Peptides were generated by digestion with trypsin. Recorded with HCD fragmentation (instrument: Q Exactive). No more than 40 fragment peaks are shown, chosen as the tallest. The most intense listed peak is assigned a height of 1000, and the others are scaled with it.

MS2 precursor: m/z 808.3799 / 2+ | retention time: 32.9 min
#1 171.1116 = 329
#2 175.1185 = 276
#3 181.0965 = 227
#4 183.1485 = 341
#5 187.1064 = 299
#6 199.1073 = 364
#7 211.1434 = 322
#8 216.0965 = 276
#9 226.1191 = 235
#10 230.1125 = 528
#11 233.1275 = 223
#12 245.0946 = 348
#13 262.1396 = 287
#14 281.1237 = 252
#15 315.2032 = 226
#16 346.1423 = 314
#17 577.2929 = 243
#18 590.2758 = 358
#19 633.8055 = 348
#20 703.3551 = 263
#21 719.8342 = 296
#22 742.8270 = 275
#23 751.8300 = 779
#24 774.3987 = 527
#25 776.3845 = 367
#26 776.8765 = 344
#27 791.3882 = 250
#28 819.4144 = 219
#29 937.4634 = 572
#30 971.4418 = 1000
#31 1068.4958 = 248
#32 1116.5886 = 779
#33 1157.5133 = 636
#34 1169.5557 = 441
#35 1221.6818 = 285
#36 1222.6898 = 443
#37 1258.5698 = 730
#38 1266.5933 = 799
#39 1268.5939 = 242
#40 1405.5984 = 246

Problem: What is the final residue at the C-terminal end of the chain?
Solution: Lysine (K).

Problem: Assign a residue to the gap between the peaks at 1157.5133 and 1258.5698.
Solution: The two peaks differ by 101.0565; this matches threonine (T), residue mass 101.0477.

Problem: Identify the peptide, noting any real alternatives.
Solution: LPM(+15.99)TWYPQSYADK
ID confidence: 90%

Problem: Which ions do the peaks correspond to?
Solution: y2 at 262.1396; y8 at 971.4418; y9 at 1157.5133; y10 at 1258.5698; y11 at 1405.5984; y12 2+ at 751.8300; b2 at 211.1434; y12-CH4SO 2+ at 719.8342; y12-H2O 2+ at 742.8270; a2 at 183.1485; internal PM(+15.99)T at 346.1423
Likely interfering peptide: VSYPTMYAIEAENK/2 at m/z 808.39, with b2 at 187.1064; y5 at 590.2758; y6 at 703.3551; y7 at 774.3987; y8 at 937.4634; y9 at 1068.4958; y11 at 1266.5933